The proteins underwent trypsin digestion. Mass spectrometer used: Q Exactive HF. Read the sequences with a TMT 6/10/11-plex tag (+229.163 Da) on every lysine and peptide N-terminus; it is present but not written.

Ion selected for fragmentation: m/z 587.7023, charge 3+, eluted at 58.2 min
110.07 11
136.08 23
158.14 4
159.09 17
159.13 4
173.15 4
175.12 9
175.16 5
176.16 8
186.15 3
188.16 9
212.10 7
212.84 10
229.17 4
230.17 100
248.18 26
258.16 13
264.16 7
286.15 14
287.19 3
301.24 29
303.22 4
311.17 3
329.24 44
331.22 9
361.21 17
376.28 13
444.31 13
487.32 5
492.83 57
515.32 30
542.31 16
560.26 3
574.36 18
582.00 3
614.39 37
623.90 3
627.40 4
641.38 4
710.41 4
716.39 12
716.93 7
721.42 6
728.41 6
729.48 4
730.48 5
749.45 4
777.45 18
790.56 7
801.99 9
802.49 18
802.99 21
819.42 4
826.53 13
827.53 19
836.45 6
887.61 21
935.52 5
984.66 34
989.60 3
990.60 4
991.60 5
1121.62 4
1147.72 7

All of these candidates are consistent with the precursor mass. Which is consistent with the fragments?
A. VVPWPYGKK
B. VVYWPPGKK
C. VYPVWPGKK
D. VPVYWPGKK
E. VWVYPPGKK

The answer is VWVYPPGKK, option E.

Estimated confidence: 0.99
Matched peaks:
136.08 → imm. Y
159.09 → imm. W
230.17 → cleaved tag
258.16 → int(WV-CO)
286.15 → int(WV)
301.24 → a1
329.24 → b1
376.28 → y1
444.31 → y4 2+
487.32 → a2
492.83 → y5 2+
515.32 → b2
574.36 → y6 2+
614.39 → b3
623.90 → y7 2+
716.93 → y8 2+
749.45 → a4
777.45 → b4
790.56 → y3
887.61 → y4
984.66 → y5
1147.72 → y6